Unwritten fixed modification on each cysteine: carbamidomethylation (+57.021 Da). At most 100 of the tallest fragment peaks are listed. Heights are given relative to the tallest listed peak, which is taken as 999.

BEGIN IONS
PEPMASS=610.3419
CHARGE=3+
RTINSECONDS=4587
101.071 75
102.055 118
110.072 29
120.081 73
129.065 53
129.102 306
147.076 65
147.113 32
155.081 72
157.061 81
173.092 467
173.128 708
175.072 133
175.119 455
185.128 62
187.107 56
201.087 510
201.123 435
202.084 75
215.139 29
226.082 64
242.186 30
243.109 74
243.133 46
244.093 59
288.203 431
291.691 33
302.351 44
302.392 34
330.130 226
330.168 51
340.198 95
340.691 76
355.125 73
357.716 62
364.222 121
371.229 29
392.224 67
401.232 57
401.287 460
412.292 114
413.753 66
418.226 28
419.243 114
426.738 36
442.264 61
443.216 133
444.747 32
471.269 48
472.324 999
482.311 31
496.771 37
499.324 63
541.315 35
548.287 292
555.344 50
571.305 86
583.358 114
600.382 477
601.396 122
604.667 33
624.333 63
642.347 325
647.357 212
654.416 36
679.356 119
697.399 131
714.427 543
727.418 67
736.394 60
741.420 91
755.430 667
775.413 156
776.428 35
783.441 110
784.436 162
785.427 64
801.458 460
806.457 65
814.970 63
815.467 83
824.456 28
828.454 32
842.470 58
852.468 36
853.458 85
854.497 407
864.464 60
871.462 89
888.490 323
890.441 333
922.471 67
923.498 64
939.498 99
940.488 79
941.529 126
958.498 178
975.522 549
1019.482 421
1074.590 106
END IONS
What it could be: {"AEELKAIVSSSNQALLR": "secure"}
Modifications: none
Matched intensity: 67%
Taxon: Homo sapiens
Observed mass: 1828.004 Da
Residues whose order the peaks leave open: A1-E2
Peaks accounted for: immonium Q (101.07), immonium E (102.06), internal SS-CO (147.08), internal SS-H2O (157.06), a2 (173.09), internal SS (175.07), y1 (175.12), internal AI (185.13), internal VS (187.11), b2 (201.09), internal SN (202.08), internal EL-CO (215.14), internal LK (242.19), internal NQ (243.11), internal EL (243.13), y2 (288.20), b3 (330.13), y6 2+ (357.72), internal ELK (371.23), y7-H2O 2+ (392.22), y7 2+ (401.23), y3 (401.29), internal KAIV (412.29), b8-NH3 2+ (419.24), internal ELKA (442.26), b4 (443.22), y8 2+ (444.75), b9 2+ (471.27), y4 (472.32), b5 (571.31), y5-NH3 (583.36), y5 (600.38), precursor-NH3 3+ (604.67), b6-H2O (624.33), b6 (642.35), b13 2+ (679.36), y6-NH3 (697.40), y6 (714.43), b7 (755.43), y7-H2O (783.44), y7-NH3 (784.44), y7 (801.46), y15-NH3 2+ (806.46), y15 2+ (814.97), y15 2+ iso1 (815.47), b8 (854.50), y8-NH3 (871.46), y8 (888.49), b9 (941.53), y9-NH3 (958.50), y9 (975.52), y10 (1074.59)

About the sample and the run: The sample analysed here came from Homo sapiens. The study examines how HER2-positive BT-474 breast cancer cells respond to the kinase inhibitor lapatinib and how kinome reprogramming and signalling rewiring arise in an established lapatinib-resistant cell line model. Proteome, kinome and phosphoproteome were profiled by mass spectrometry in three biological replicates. The sample: material: cultured breast cancer cells. Digest: trypsin. Frag. method: HCD.